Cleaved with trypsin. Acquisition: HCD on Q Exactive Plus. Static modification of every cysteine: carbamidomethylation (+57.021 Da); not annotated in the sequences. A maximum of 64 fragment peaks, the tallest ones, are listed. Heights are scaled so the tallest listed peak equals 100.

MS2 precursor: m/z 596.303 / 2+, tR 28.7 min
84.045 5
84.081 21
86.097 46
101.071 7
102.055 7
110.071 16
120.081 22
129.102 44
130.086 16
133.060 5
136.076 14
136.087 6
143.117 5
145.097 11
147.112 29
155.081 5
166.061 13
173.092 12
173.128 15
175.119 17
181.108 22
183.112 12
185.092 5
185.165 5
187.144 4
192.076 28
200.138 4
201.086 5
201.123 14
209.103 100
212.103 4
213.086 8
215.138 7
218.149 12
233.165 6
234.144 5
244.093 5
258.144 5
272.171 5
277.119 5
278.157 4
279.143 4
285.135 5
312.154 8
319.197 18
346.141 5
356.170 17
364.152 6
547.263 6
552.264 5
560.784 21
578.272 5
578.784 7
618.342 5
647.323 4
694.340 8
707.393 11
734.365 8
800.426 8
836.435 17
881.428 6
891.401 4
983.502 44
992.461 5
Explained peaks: 147.112 (y1+ +K); 218.149 (y2+ +A); 319.197 (y3+ +T); 707.393 (y7+); 836.435 (y8+ +E); 983.502 (y9+ +F); 560.784 (y10++ +H); 209.103 (b2+ +AH); 356.170 (b3+ +F); 129.102 (y1-H2O+); 130.086 (y1-NH3+); 200.138 (y2-H2O+); 201.123 (y2-NH3+); 181.108 (a2+); 145.097 (internal TA-CO); 155.081 (internal TA-H2O); 173.092 (internal TA); 187.144 (internal IT-CO); 215.138 (internal IT); 277.119 (internal FE); 285.135 (internal HF); 346.141 (internal FES-H2O); 364.152 (internal FES); 84.045 (Imm-E-H2O); 84.081 (Imm-K-NH3); 86.097 (Imm-L/I); 102.055 (Imm-E); 110.071 (Imm-H); 120.081 (Imm-F)
Ranked matches:
* AHFESTSITAK: 99%
Modifications: none | Calculated mass: 1190.5932 Da | Share of listed intensity explained: 67% | Bond coverage: 7 of 10 | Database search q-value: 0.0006 | Observed mass: 1190.591 Da